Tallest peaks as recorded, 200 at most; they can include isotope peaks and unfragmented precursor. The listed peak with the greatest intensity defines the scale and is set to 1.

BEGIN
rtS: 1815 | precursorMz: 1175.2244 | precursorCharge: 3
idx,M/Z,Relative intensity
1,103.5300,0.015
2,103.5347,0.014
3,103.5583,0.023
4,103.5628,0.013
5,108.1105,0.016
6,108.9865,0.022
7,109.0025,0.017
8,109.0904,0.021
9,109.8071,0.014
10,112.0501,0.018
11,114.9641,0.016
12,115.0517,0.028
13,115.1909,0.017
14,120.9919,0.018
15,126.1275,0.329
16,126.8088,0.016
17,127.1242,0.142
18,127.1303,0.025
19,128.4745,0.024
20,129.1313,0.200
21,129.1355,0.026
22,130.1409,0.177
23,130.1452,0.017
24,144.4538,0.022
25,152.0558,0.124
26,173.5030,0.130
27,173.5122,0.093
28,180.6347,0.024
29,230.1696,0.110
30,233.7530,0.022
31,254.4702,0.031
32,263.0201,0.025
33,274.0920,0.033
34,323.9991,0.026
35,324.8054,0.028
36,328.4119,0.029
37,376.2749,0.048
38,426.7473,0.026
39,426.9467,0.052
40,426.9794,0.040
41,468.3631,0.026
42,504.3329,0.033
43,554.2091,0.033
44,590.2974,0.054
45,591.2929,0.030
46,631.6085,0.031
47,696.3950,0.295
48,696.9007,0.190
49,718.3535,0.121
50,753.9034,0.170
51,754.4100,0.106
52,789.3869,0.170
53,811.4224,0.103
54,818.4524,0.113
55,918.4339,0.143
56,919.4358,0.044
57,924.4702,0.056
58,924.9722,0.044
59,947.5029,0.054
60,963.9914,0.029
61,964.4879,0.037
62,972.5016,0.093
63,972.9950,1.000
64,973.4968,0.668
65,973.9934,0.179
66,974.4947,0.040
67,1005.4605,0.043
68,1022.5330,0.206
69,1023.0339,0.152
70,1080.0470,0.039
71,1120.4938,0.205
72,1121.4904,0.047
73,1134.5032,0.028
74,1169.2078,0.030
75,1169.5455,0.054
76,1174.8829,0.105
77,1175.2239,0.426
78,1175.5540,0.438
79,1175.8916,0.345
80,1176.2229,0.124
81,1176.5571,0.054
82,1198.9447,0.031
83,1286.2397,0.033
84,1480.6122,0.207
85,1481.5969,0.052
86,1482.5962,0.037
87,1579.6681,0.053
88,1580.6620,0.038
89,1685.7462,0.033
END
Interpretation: (tmt)-GSSEQAESDNMDVPPEDDSK(tmt)EGAGEQK(tmt)
Confidence: 99%
Chemical formula: C135[13C]12H234N35[15N]3O59S | Theoretical neutral mass: 3522.6513 Da | Bonds covered: 17 of 26 | Protein match: Interleukin enhancer-binding factor 3 (ILF3, Q12906) | Taxon: Homo sapiens | Observed mass: 3522.651 Da | Order taken from the database: G1-E4, N10-M11, P15-E16, S19-K20, G22-E25
Marked peaks: 972.9950 y14++, 973.4968 y14++ isotope, 1175.5540 p+++ isotope, 1175.2239 p+++, 1175.8916 p+++ 2nd isotope, 126.1275 reporter, 696.3950 y9++, 1480.6122 b12, 1022.5330 y15++, 1120.4938 b9, 129.1313 reporter, 696.9007 y9++ isotope, 973.9934 y14++ 2nd isotope, 130.1409 reporter, 753.9034 y10++, 789.3869 b6, 1023.0339 y15++ isotope, 918.4339 b7, 127.1242 reporter, 1176.2229 p+++ 3rd isotope, 718.3535 b5, 818.4524 y6, 230.1696 cleaved tag, 754.4100 y10++ isotope, 811.4224 y11++, 924.4702 y13++, 947.5029 y7, 1169.5455 p-H2O+++ isotope, 590.2974 b4, 1579.6681 b13, 376.2749 y1, 1121.4904 b9 isotope, 924.9722 y13++ isotope, 919.4358 b7 isotope, 1005.4605 b8, 974.4947 y14++ 3rd isotope, 1080.0470 y16++, 1580.6620 b13 isotope, 964.4879 y14-H2O++ isotope, 554.2091 int. PPEDD, 504.3329 y2, 1169.2078 p-H2O+++, 963.9914 y14-H2O++, 129.1355 reporter, 127.1303 reporter, 130.1452 reporter

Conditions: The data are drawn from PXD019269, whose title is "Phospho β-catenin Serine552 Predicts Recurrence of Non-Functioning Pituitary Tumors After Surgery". Sample source (organism): Homo sapiens. SDS lysis of frozen tumour tissue, pooling per subgroup, trypsin digestion, TMT 4-plex labelling, basic pH RP fractionation into 12 fractions, TiO2 phosphopeptide enrichment; nanoLC-MS/MS on Orbitrap Fusion/Velos, HCD, data-dependent. Experimental condition: material: pituitary tumour tissue; clinical group: non-functioning pituitary tumour; extract: TiO2 phosphopeptide enrichment; tmt channels: non-invasive/non-recurrent (126), invasive (127, 129), recurrent (130); fraction: bRPLC fraction 4. The protein sample was treated with trypsin for digestion. Method used for fragmentation: HCD.